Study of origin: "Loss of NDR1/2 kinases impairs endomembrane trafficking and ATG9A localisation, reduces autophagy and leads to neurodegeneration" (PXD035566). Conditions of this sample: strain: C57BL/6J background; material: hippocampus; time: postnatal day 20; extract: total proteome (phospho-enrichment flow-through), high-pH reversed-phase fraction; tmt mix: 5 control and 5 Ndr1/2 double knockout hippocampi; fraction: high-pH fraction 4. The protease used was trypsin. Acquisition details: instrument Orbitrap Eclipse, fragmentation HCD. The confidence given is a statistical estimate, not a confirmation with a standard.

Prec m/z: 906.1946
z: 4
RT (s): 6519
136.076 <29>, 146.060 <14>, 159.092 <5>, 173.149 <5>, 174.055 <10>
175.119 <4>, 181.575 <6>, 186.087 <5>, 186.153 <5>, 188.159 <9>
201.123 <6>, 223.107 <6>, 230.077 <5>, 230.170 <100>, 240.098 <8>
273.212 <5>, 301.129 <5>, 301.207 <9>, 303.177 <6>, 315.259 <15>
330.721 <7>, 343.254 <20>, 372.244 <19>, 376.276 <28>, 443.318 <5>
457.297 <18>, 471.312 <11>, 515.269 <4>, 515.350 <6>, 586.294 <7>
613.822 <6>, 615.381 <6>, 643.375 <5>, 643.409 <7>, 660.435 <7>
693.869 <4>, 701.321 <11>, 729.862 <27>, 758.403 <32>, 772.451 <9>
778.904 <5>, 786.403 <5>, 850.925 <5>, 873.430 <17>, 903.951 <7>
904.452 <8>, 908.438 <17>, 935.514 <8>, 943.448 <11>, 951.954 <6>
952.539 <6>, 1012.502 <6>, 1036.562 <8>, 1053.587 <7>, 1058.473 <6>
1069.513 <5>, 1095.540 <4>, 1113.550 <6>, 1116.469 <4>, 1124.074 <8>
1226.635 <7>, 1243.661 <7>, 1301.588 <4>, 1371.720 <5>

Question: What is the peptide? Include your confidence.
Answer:
1) [TMT6plex]-LNWDDRTVNDLEDSYGQQW[Trp->Kynurenin]TYEQRK[TMT6plex] (fairly high, 90%)

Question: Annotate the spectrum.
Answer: {"immonium Y": 136.076, "immonium W": 159.092, "GQ internal": 186.087, "TV internal": 201.123, "ND internal": 230.077, "whole tag": 230.170, "NW internal": 301.129, "a1": 315.259, "y3^2+": 330.721, "b1": 343.254, "y1": 376.276, "b2": 457.297, "b6^2+": 515.269, "y2-NH3": 515.350, "y7-NH3^2+": 613.822, "a3": 615.381, "b3": 643.375, "y3-NH3": 643.409, "y3": 660.435, "b10^2+": 729.862, "b4": 758.403, "y4-NH3": 772.451, "y10^2+": 778.904, "b11^2+": 786.403, "b12^2+": 850.925, "b5": 873.430, "y12^2+": 903.951, "y12^2+ M+1": 904.452, "b13^2+": 908.438, "y5-NH3": 935.514, "b14-NH3^2+": 943.448, "b14^2+": 951.954, "y5": 952.539, "b6-NH3": 1012.502, "y6-NH3": 1036.562, "y6": 1053.587, "b7-NH3": 1113.550, "y7-NH3": 1226.635, "y7": 1243.661, "y8": 1371.720}

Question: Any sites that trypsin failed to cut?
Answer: 2 (after R6 and R24).